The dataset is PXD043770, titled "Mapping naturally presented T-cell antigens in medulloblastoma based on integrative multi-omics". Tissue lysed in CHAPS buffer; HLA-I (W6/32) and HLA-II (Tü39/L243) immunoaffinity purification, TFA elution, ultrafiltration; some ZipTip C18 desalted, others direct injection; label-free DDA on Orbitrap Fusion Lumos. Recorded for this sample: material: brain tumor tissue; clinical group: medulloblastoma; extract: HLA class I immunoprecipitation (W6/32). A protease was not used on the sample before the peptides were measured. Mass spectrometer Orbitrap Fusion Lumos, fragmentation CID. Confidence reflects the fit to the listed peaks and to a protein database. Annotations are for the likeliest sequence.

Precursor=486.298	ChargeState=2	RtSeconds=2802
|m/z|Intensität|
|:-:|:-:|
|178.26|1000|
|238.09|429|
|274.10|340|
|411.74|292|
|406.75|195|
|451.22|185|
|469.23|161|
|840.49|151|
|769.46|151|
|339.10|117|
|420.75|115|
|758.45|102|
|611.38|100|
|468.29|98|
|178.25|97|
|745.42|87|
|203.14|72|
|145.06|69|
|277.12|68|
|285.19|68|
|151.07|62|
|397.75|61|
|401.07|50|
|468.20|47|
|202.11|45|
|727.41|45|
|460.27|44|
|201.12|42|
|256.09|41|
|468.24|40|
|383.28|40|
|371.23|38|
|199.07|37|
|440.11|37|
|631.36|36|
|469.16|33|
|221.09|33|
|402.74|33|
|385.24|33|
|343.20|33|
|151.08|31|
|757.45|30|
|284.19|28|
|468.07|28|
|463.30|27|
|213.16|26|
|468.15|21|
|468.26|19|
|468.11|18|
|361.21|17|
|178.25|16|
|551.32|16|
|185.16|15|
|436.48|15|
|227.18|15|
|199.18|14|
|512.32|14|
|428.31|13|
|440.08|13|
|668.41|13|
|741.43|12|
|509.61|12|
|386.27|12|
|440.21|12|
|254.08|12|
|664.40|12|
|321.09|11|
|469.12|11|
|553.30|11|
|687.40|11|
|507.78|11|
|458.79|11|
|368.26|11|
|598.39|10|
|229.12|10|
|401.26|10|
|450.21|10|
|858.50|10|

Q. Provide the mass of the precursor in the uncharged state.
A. 970.581 Da, from (m/z − 1.00728) × 2.

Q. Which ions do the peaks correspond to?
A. 203.14 = y2 +AL, 361.21 = y4 +GT, 460.27 = y5 +V, 745.42 = y7 +RE, 858.50 = y8 +L, 227.18 = b2 +LL, 383.28 = b3 +R, 512.32 = b4 +E, 611.38 = b5 +V, 668.41 = b6 +G, 769.46 = b7 +T, 840.49 = b8 +A, 420.75 = b8^2, 343.20 = y4-18, 727.41 = y7-18, 411.74 = b8-18^2, 199.18 = a2

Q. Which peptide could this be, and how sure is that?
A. LLREVGTAL
Estimated confidence: confident, 99%

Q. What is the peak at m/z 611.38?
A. m/z 611.38 = b5; the first 5 residues (LLREV), charge 1+.

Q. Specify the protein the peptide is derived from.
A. Dedicator of cytokinesis protein 9 (DOCK9, Q9BZ29), residues 1118 to 1126.

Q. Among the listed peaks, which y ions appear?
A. y2, y4, y5, y7 and y8.

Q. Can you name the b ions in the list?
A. b2, b3, b4, b5, b6, b7 and b8.